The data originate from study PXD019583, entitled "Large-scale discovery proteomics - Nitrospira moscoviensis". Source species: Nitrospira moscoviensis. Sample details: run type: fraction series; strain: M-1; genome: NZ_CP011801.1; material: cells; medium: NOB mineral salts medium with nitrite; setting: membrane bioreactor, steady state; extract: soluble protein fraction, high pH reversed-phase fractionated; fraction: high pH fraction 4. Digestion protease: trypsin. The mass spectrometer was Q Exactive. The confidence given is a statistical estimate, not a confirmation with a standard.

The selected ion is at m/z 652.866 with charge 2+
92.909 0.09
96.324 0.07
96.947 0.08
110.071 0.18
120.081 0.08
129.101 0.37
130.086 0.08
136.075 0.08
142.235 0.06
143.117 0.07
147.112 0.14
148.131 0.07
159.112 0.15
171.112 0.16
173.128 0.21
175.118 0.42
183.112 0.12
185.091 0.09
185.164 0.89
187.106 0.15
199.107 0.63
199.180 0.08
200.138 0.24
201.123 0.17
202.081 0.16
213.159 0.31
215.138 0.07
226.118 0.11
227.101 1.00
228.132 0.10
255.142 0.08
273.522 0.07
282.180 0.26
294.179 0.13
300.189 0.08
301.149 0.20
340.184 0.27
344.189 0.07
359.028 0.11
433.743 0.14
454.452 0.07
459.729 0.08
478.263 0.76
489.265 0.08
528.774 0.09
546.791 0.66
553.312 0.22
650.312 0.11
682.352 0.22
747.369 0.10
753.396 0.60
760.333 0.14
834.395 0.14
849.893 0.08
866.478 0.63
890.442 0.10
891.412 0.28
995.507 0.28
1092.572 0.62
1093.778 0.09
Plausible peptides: {"IVPELAEQHIR": 0.99}
Molecular formula: C58H97N17O17
Theoretical neutral mass: 1303.7248 Da
From protein: Putative Response regulator, CheY like (Modular protein) (NITMOv2_2469, A0A0K2GE55)
Residues: 355-365
Species: Nitrospira moscoviensis
Residues the ladder does not order: I1-V2, P3-E4, Q8-I10
Ion assignments: 185.164 -> a2+, 546.791 -> y9++, 866.478 -> y7+, 1092.572 -> y9+, 753.396 -> y6+, 175.118 -> y1+, 213.159 -> b2+, 340.184 -> int(PEL), 682.352 -> y5+, 553.312 -> y4+, 110.071 -> immonium H, 433.743 -> y7++, 489.265 -> y8-H2O++
Probably mixed in: VSNLGSGPDPSFK (2+), giving 147.112 -> y1+, 187.106 -> b2+, 294.179 -> y2+, 301.149 -> b3+, 478.263 -> y4+, 834.395 -> y8+, 891.412 -> y9+